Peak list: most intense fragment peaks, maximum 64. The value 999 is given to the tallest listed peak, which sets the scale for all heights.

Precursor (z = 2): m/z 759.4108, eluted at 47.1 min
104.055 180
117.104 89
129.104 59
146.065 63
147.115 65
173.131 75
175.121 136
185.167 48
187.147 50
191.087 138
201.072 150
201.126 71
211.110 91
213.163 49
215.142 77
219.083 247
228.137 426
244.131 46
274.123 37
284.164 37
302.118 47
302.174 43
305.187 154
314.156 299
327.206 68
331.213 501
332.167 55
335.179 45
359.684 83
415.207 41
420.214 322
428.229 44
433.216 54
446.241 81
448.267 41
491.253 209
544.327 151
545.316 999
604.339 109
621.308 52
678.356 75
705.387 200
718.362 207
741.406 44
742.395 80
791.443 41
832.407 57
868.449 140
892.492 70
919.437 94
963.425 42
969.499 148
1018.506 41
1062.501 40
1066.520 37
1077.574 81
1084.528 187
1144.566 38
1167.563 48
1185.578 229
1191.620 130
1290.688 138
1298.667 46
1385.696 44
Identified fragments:
ion	m/z
immonium M	104.055
y1-H2O	129.104
y1	147.115
b2-NH3	211.110
b2	228.137
b3	327.206
y3	335.179
y4	448.267
y6	678.356
y7	791.443
y8	892.492
y10	1077.574
y11	1191.620
y12	1290.688
Putative IDs:
#1 VQVNGQTITELGMK, 99%
Modified residues: none; Formula: C64H112N18O22S; Calculated mass: 1516.7919 Da; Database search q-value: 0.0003; Protein's organism: Leuconostoc gasicomitatum; Precursor neutral mass: 1516.807 Da; Residues the ladder does not order: V1-Q2, G5-Q6, T9-E10, G12-M13

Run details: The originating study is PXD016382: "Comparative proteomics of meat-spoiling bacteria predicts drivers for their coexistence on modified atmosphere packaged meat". Experimental condition: material: bacterial cells; medium: meat simulation medium; time: exponential growth phase. Digestion: trypsin. Instrument: Q Exactive HF-X, HCD.